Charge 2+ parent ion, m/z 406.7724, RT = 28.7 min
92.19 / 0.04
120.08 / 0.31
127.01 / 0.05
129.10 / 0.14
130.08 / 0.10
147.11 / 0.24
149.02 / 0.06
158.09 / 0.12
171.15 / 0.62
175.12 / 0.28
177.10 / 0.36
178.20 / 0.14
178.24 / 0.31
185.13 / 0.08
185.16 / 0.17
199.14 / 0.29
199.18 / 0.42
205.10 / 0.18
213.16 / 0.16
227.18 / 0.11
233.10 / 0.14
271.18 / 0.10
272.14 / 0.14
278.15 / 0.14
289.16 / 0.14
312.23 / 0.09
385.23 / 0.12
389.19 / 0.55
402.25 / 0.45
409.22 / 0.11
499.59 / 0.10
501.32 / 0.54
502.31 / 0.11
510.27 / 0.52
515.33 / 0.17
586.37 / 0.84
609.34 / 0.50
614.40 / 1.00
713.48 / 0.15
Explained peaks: y1 at 175.12 | y3 at 289.16 | y4 at 402.25 | y5 at 501.32 | y6 at 614.40 | y7 at 713.48 | b2 at 199.14 | b3 at 312.23 | y1-NH3 at 158.09 | y3-NH3 at 272.14 | y4-NH3 at 385.23 | a2 at 171.15
Call: VVIVLGGR
Est. probability: 98%
Could also be: none in contention
Chemical formula: C37H69N11O9
Intensity explained: 39%
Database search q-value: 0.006
Protein: Uncharacterized protein (I4F81_008511, A0ACC3C7B1)
Neutral mass: 811.530 Da
Stretches of unproven order: none

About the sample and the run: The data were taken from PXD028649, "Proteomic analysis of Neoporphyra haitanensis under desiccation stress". organism=Pyropia haitanensis. The sample: material: thalli; treatment: hydrated (control). Protein cleavage by trypsin. Instrument and fragmentation method: Orbitrap Fusion Lumos, HCD.